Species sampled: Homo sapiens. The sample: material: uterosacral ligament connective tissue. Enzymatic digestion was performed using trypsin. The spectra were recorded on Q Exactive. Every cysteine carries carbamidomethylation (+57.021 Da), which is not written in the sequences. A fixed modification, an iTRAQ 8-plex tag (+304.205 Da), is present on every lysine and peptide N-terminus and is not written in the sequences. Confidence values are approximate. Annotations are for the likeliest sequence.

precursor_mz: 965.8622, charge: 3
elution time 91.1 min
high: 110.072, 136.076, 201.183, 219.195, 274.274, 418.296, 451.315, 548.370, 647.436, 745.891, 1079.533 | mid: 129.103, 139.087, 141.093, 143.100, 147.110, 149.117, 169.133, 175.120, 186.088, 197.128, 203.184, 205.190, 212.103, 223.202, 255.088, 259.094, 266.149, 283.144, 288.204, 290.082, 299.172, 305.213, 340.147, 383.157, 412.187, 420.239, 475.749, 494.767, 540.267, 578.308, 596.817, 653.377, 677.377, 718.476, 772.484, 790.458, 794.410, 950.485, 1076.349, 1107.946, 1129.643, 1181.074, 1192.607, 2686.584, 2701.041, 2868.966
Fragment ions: 451.315 y1+ +K, 647.436 y3+ +PV, 718.476 y4+ +A, 1129.643 y8+, 420.239 b1+ +D, 578.308 b3+ +GT, 677.377 b4+ +V, 790.458 b5+ +L, 950.485 b6+ +C, 1079.533 b7+ +E, 1192.607 b8+ +L, 299.172 int(INA), 136.076 immonium Y, 305.213 intact tag
First choice: DGTVLCELINALYPEGQAPVK
Est. probability: 0.99
Formula: C115[13C]14H211N31[15N]2O39S; Monoisotopic mass: 2894.5673 Da; Error: -0.9 ppm; Share of listed intensity explained: 33%; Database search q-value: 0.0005; Observed mass: 2894.565 Da; Order not fixed by the main ion series: G2-T3, I9-Y13, P14-Q17, P19-V20